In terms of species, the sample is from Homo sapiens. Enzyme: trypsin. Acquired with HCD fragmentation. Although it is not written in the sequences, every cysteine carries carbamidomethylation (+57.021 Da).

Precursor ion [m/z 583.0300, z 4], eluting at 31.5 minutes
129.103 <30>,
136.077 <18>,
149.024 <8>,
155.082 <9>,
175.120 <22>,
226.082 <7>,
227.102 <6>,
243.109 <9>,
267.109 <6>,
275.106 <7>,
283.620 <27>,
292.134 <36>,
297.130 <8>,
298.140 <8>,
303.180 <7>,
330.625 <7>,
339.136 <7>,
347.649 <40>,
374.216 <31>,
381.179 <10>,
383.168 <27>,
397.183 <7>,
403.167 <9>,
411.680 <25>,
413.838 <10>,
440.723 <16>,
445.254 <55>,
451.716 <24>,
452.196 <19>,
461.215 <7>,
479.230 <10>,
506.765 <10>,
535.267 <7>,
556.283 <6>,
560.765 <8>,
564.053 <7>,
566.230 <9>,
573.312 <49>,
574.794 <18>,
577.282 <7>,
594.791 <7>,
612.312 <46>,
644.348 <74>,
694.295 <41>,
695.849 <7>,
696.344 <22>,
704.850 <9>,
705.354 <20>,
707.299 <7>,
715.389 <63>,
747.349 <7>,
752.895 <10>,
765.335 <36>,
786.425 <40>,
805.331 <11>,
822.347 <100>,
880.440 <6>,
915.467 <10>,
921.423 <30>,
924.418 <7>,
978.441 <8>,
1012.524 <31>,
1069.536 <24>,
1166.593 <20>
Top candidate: HEGQNQAGVGGAGPGPEAAAQAAQR, probability 99%
PTMs: none
Calculated mass: 2328.0955 Da
Matched intensity: 79%
Cleavages seen: 21 of 24
Organism: Homo sapiens
Stretches of unproven order: H1-E2, G3-Q4, G11-A12
Fragment assignments: 175.12 [y1+], 303.18 [y2+], 374.22 [y3+], 445.25 [y4+], 573.31 [y5+], 644.35 [y6+], 715.39 [y7+], 786.43 [y8+], 915.47 [y9+], 1012.52 [y10+], 506.77 [y10++], 1069.54 [y11+], 535.27 [y11++], 1166.59 [y12+], 612.31 [y13++], 704.85 [y16++], 267.11 [b2+], 452.20 [b4+], 566.23 [b5+], 283.62 [b5++], 694.30 [b6+], 347.65 [b6++], 765.34 [b7+], 383.17 [b7++], 822.35 [b8+], 411.68 [b8++], 921.42 [b9+], 461.22 [b9++], 978.44 [b10+], 556.28 [y5-NH3+], 574.79 [y12-H2O++], 695.85 [y16-H2O++], 696.34 [y16-NH3++], 275.11 [b5-NH3++], 339.14 [b6-NH3++], 805.33 [b8-NH3+], 403.17 [b8-NH3++], 155.08 [internal GP], 227.10 [internal PE], 243.11 [internal QN], 298.14 [internal PEA], 381.18 [internal PGPE]